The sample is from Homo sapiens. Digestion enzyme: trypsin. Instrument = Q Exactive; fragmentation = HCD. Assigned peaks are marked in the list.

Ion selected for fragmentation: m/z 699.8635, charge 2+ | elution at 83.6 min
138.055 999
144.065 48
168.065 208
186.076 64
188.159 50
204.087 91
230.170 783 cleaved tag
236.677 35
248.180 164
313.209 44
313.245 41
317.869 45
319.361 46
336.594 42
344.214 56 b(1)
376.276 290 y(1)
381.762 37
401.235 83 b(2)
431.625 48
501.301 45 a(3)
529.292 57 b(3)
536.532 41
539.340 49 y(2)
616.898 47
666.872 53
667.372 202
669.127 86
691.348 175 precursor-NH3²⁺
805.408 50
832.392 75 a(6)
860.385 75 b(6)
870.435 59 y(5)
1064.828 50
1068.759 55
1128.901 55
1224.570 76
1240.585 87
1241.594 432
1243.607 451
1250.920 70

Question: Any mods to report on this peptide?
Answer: Yes - a TMT 6/10/11-plex tag on the N-terminus, carbamidomethylation on C6 and a TMT 6/10/11-plex tag on K8.

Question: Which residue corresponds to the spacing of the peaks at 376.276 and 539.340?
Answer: The gap equals 163.064 and corresponds to tyrosine (Y), which has a residue mass of 163.063.

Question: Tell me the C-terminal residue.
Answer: Lysine (K).

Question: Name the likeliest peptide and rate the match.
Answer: (tmt)-NGQGNC(cam)YK(tmt)
Assignment confidence: 95%

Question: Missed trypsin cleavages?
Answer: None.

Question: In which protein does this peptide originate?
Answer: Ribonuclease pancreatic (RNASE1, P07998), residues 95 to 102.